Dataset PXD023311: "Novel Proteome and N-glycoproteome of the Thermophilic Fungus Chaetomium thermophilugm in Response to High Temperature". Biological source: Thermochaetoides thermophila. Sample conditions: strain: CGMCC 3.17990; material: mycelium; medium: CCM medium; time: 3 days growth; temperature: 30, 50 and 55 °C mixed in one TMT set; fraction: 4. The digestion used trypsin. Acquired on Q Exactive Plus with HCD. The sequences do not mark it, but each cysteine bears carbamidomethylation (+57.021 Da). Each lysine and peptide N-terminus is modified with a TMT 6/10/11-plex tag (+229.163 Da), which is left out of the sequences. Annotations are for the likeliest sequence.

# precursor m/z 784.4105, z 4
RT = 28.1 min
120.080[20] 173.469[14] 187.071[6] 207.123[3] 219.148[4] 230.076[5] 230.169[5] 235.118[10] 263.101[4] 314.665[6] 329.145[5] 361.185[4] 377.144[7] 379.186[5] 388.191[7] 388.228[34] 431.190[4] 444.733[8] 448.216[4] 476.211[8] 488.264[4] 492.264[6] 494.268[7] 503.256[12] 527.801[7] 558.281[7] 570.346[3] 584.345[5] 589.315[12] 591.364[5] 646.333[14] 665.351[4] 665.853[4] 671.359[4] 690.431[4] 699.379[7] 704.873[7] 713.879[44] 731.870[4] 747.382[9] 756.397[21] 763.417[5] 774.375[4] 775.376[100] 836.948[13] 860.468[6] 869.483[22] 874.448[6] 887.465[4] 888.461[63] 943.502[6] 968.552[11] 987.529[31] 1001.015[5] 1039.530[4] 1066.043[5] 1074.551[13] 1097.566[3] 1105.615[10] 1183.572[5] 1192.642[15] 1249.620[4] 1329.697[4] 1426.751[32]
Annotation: 388.23 is y4 | 503.26 is y5 | 699.38 is y7 | 756.40 is y8 | 869.48 is y9 | 968.55 is y10 | 1105.62 is y11 | 1192.64 is y12 | 1329.70 is y13 | 665.35 is y13 2+ | 1426.75 is y14 | 713.88 is y14 2+ | 763.42 is y15 2+ | 836.95 is y16 2+ | 943.50 is y18 2+ | 1001.02 is y19 2+ | 1074.55 is y20 2+ | 488.26 is b3 | 589.32 is b4 | 646.33 is b5 | 775.38 is b6 | 888.46 is b7 | 987.53 is b8 | 1249.62 is b10 | 704.87 is y14-H2O 2+ | 1066.04 is y20-NH3 2+ | 747.38 is a6 | 860.47 is a7 | 187.07 is internal-GE | 207.12 is internal-PH-CO | 230.08 is internal-DN | 235.12 is internal-PH | 263.10 is internal-FD | 329.15 is internal-DNV | 361.19 is internal-NVF | 377.14 is internal-FDN | 476.21 is internal-VFDN | 558.28 is internal-PHSHV | 671.36 is internal-PHSHVL | 120.08 is immonium F | 230.17 is tag ion | 665.85 is y13 2+ isotope
Sequences that fit:
- GSNTGELVFDNVFVPHSHVLGPVN[+0.9840]GGVR | confident
Mods: deamidation on N24
Elemental formula: C137[13C]4H217N38[15N]O42
Precursor mass error: -0.6 ppm
Bond coverage: 20 of 27
Protein match: Isovaleryl-CoA dehydrogenase-like protein (CTHT_0013310, G0S1E5)
Observed mass: 3133.613 Da
Stretches of unproven order: G1-N3, N11-V12, P22-V23, G25-R28